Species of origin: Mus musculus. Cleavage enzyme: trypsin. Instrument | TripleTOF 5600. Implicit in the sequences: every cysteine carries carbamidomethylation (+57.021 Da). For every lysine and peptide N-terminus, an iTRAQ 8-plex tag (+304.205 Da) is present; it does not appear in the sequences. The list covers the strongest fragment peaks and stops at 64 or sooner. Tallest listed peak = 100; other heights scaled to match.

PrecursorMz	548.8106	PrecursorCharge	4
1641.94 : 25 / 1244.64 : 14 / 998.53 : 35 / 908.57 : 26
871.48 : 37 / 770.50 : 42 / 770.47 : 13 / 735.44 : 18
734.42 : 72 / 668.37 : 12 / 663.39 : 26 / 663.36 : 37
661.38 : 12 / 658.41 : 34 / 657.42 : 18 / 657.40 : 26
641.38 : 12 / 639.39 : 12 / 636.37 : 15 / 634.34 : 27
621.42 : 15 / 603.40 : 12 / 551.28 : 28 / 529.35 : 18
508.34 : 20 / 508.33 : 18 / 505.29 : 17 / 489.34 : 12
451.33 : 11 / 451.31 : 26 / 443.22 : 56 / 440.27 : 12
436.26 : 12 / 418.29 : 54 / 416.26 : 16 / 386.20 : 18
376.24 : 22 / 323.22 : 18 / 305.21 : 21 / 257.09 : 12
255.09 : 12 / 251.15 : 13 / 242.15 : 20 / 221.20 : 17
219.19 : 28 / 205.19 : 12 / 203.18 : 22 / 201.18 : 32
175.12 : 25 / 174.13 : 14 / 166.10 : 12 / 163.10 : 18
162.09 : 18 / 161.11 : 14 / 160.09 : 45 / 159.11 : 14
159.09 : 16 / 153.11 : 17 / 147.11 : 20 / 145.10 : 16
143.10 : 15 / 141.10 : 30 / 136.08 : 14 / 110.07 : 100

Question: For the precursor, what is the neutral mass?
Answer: 2191.213 Da [(m/z − 1.00728) × 4].

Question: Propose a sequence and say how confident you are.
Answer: AEEHNIVFMPVIGK
Probability: 99%

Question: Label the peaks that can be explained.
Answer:
- imm(H), 110.07
- b1, 376.24
- b4²⁺, 386.20
- b5²⁺, 443.22
- y1, 451.31
- b2, 505.29
- y2, 508.34
- y3, 621.42
- b3, 634.34
- b13²⁺, 871.48
- b6, 998.53
- b8, 1244.64